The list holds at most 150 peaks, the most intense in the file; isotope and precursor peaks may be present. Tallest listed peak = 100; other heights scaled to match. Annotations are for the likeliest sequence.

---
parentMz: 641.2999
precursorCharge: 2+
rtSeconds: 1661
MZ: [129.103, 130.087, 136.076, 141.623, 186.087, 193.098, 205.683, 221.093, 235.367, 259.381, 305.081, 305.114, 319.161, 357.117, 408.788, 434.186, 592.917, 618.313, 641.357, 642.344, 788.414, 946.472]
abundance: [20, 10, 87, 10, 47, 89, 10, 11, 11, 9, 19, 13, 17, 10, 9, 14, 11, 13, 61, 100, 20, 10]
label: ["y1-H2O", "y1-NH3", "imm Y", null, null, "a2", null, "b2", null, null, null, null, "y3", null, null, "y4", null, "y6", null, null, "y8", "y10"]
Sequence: GYDSAGLAIDGDK (confident, 99%)
Elemental formula: C54H84N14O22
Monoisotopic mass: 1280.5885 Da
Precursor mass error: -2.5 ppm
Share of listed intensity explained: 48%
Backbone bonds with an ion: 6 of 12
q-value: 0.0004
From protein: glutamine--fructose-6-phosphate transaminase (isomerizing) (SMACR_00314, A0A8S9A5X9)
Protein positions: 34-46
Protein's organism: Sordaria macrospora
Order taken from the database: G1-Y2, S4-A5, G6-L7, A8-I9, G11-K13

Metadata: Material from Sordaria macrospora was analysed. Experimental condition: genotype: wild type; medium: SWG medium. Enzymatic digestion was performed using trypsin. The spectra come from Q Exactive HF, and fragmentation was by HCD.